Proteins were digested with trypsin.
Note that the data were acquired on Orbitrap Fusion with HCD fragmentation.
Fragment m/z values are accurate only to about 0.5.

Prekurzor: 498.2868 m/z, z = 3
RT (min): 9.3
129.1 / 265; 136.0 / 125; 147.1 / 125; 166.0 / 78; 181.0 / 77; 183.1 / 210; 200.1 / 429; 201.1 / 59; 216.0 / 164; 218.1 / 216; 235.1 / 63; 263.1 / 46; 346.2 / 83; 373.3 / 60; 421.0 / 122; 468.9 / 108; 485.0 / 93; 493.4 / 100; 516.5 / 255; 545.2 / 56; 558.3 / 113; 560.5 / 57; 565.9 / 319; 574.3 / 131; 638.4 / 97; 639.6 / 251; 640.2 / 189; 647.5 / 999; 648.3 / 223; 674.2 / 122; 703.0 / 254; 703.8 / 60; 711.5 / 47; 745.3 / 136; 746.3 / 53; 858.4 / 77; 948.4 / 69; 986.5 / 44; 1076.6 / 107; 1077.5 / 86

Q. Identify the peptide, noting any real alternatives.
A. AQYVVTRDTIKAK
Probability correct: 99%

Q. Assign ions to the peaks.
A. 147.1 = y1, 218.1 = y2, 346.2 = y3, 560.5 = y5, 516.5 = y9²⁺, 565.9 = y10²⁺, 647.5 = y11²⁺, 711.5 = y12²⁺, 200.1 = b2, 574.3 = b10²⁺, 674.2 = b12²⁺, 129.1 = y1-H2O, 183.1 = b2-NH3, 638.4 = b11²⁺ or y11-H2O²⁺, 136.0 = Y immonium